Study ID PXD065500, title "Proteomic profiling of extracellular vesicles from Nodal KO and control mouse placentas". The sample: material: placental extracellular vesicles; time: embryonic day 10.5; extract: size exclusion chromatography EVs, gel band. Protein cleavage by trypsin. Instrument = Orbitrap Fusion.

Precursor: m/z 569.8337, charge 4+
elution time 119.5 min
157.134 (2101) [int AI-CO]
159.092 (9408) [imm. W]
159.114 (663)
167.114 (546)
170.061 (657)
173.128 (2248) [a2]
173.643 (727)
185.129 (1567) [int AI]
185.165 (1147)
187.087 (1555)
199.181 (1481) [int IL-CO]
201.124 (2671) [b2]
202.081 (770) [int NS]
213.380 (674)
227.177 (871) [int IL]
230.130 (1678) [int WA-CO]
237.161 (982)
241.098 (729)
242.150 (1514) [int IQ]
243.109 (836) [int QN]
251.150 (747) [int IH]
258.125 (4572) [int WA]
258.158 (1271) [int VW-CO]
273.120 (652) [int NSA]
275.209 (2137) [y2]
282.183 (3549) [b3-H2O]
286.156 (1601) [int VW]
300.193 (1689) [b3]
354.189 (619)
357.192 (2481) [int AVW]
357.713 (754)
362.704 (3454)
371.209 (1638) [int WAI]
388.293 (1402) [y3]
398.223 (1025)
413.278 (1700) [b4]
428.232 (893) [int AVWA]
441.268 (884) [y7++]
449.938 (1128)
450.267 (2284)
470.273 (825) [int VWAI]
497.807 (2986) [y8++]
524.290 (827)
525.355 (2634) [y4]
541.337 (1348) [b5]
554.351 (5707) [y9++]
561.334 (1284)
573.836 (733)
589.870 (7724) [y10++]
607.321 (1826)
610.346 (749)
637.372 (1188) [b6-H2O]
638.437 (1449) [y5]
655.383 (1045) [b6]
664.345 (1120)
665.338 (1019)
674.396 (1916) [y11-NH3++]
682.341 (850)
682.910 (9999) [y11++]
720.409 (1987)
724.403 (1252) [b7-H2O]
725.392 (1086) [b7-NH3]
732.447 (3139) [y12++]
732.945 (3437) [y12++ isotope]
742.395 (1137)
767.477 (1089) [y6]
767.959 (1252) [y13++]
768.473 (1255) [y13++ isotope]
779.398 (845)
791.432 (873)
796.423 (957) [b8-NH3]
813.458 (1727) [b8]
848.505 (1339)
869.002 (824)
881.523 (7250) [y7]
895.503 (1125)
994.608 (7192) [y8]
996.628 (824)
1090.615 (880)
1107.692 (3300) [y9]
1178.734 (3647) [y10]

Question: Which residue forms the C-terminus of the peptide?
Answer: Lysine, K.

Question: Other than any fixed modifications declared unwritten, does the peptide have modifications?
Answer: Nope.

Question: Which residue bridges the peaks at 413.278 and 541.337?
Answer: A residue mass of 128.059, that of glutamine (Q), matches the observed gap of 128.059.

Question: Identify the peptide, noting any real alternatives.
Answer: LSVIQNSAVWAILNEIHIKK 99%